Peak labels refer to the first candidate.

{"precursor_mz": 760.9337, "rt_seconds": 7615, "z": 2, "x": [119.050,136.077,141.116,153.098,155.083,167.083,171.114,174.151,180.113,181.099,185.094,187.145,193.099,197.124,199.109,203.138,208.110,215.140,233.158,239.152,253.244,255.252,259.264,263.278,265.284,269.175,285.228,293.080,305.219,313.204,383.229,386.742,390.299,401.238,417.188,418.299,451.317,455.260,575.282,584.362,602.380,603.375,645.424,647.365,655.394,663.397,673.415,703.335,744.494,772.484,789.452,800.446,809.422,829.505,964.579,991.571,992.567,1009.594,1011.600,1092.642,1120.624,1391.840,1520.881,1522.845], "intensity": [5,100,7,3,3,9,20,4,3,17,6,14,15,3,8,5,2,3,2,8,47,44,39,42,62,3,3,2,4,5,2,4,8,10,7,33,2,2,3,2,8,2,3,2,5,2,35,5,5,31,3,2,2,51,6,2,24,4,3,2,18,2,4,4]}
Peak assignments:
- 136.077: imm. Y
- 203.138: y_2
- 383.229: y_4-H2O
- 390.299: a_1
- 401.238: y_4
- 418.299: b_1
- 575.282: int. PSAVGY
- 602.380: b_3
- 645.424: a_4
- 673.415: b_4
- 744.494: a_5
- 772.484: b_5
- 829.505: b_6
- 964.579: a_7
- 992.567: b_7
- 1120.624: b_8
Interpretation: [TMTpro]-IPSAVGYQPTLA
Certainty: very strong
PTMs: a TMTpro tag on the N-terminus; Theoretical neutral mass: 1519.8571 Da; Precursor error: -2.8 ppm; Explained intensity: 44%; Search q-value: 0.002; Neutral mass: 1519.853 Da; Cleavage: one end was not made by the enzyme; Order taken from the database: P2-S3, P9-T10, L11-A12

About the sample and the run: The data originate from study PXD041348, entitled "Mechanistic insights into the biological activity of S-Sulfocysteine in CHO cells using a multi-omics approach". The sample derives from Cricetulus griseus. The sample: run type: fraction series; strain: CHO-K1 GS; material: cells; extract: tryptic peptides, high pH reversed-phase fraction; fraction: fraction 3. Protein digestion was performed with trypsin. Measured on timsTOF Pro.